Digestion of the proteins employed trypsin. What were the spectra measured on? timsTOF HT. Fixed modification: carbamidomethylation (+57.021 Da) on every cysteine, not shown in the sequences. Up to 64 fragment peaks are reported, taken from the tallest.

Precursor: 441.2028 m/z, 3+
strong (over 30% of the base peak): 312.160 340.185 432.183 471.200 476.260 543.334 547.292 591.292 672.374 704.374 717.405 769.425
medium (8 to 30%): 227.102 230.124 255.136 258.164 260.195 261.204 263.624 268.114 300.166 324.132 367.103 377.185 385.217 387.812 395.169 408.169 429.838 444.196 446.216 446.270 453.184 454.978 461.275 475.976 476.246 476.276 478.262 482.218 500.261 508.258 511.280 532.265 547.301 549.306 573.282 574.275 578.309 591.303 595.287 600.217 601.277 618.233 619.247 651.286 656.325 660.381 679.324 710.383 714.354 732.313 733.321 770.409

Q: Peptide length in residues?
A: It has 11 residues.

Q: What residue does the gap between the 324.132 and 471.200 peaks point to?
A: Difference 147.068, in line with phenylalanine (F) (residue mass 147.068).

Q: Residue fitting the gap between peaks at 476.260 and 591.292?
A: Measured gap 115.032 versus residue mass 115.027: a match to aspartate (D).

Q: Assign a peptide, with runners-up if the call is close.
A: EHGFM(ox)LDGFPR
Estimated probability: 95%

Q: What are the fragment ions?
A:
| m/z | ion |
|---|---|
| 591.29 | y5 |
| 471.20 | b4 |
| 476.26 | y4 |
| 704.37 | y6 |
| 618.23 | b5 |
| 324.13 | b3 |
| 453.18 | b4-H2O |
| 573.28 | y5-H2O |
| 600.22 | b5-H2O |
| 230.12 | y4-NH3++ |

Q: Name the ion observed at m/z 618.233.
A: The signal at m/z 618.233 is annotated b5: the first 5 residues (EHGFM), charge 1+.

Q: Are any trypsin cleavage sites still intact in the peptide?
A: No.

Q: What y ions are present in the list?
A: y4, y5 and y6.

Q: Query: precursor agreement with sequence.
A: We calculate m/z 441.2046, so the error is -4.2 ppm.